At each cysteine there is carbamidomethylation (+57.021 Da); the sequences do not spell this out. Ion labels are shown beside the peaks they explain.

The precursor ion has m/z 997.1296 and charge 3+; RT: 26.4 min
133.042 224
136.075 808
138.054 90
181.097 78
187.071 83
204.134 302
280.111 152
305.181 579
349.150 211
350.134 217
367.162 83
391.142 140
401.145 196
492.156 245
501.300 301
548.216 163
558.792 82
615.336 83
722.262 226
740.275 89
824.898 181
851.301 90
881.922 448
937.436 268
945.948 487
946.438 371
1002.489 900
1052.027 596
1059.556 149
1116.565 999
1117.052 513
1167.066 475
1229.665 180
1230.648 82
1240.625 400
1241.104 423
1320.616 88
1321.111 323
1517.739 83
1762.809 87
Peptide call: none found

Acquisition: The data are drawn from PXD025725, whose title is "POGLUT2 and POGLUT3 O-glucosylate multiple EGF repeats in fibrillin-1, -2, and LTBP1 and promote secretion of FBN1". Organism(s): Homo sapiens. Sample details: strain: HEK293T; material: recombinant protein purified from conditioned medium; genotype: POGLUT2 and POGLUT3 double knockout; protein: FBN1 C-terminal fragment. The peptides come from proteins digested with trypsin. Which instrument and fragmentation? Q Exactive and HCD.